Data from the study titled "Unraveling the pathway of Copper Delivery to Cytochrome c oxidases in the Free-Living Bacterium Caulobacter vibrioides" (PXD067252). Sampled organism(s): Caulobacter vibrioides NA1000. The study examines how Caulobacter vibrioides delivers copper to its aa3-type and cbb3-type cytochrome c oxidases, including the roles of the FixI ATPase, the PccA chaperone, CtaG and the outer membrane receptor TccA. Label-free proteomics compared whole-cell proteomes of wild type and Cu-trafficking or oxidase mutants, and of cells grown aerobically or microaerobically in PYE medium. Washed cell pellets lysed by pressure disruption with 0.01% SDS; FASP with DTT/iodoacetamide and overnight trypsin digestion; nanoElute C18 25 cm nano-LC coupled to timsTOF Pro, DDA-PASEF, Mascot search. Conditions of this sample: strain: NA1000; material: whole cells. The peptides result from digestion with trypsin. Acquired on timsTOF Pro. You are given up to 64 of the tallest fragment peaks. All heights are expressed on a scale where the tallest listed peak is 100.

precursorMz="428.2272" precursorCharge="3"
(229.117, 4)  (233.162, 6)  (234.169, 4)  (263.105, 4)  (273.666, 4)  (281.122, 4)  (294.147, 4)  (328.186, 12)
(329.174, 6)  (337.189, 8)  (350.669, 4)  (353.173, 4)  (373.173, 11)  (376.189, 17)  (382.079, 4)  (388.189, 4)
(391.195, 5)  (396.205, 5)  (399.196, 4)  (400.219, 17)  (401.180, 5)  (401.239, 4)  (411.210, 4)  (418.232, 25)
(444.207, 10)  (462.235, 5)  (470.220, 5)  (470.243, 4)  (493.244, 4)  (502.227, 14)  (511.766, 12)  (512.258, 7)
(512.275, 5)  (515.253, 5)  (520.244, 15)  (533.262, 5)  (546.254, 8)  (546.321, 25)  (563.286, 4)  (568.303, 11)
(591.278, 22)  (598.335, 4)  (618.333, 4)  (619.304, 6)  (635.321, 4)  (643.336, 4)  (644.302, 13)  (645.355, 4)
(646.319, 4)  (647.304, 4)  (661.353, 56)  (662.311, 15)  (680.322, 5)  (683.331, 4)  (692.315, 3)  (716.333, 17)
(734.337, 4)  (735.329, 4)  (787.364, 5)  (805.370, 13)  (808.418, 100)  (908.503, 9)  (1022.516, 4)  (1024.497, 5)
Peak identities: y4 = 418.232, y5 +K = 546.321, y5^2+ = 273.666, y6 +D = 661.353, y7 +F = 808.418, y9 +DV = 1022.516, y9^2+ = 511.766, y10^2+ +I = 568.303, b3 +FID = 376.189, b9^2+ = 533.262, y4-H2O = 400.219, y6-H2O = 643.336, y7-NH3^2+ = 396.205, a2 = 233.162, ID internal = 229.117, FD internal = 263.105, IDV internal = 328.186, DKE internal = 373.173, FDK internal = 391.195, DKEA internal = 444.207, FDKE internal = 520.244
Ranked matches:
1. FIDVFDKEAAK (99%)
Modified residues: none; Elemental formula: C60H91N13O18; Monoisotopic mass: 1281.6605 Da; Intensity explained: 57%; Bonds covered: 8 of 10; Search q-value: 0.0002; Taxon: Caulobacter vibrioides; Observed mass: 1281.660 Da; Peptide ends: one end was not made by the enzyme; Residues whose order the peaks leave open: E8-A9, A10-K11